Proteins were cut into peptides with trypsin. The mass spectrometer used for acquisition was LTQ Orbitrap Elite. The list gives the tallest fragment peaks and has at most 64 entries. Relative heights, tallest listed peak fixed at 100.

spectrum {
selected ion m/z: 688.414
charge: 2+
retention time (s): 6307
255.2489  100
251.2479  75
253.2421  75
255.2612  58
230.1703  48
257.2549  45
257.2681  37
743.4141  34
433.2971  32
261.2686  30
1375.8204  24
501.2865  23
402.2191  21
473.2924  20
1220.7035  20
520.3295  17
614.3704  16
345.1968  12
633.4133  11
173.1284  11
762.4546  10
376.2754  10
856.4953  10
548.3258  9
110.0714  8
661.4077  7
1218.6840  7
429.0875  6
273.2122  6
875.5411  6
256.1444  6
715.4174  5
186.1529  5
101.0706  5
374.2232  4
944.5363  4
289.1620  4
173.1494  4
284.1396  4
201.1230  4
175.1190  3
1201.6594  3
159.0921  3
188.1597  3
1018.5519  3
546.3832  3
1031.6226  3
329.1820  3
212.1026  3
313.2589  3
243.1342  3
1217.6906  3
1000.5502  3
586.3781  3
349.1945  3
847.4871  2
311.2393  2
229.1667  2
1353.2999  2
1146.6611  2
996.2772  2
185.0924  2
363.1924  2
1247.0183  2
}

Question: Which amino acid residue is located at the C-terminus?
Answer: Lysine, written K.

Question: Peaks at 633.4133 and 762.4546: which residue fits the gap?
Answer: The peaks are 129.0413 apart, matching glutamate (E) with residue mass 129.0426.

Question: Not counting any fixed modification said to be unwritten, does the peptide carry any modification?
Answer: Yes. Modification entry: a TMT 6/10/11-plex tag on the N-terminus and a TMT 6/10/11-plex tag on K9.

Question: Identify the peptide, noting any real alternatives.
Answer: [TMT6plex]-DGVLEISGK[TMT6plex] (99%)

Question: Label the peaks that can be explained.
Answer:
  230.1703 tag ion
  345.1968 b1
  374.2232 a2
  376.2754 y1
  402.2191 b2
  433.2971 y2
  473.2924 a3
  501.2865 b3
  520.3295 y3
  586.3781 a4
  614.3704 b4
  633.4133 y4
  715.4174 a5
  743.4141 b5
  762.4546 y5
  856.4953 b6
  875.5411 y6
  1000.5502 b8
  1031.6226 y8
  1375.8204 precursor

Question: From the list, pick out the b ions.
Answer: b1, b2, b3, b4, b5, b6 and b8.

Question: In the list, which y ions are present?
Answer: y1, y2, y3, y4, y5, y6 and y8.

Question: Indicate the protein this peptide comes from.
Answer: Heat shock protein beta-1 (A0A3Q2E645), residues 123 to 131.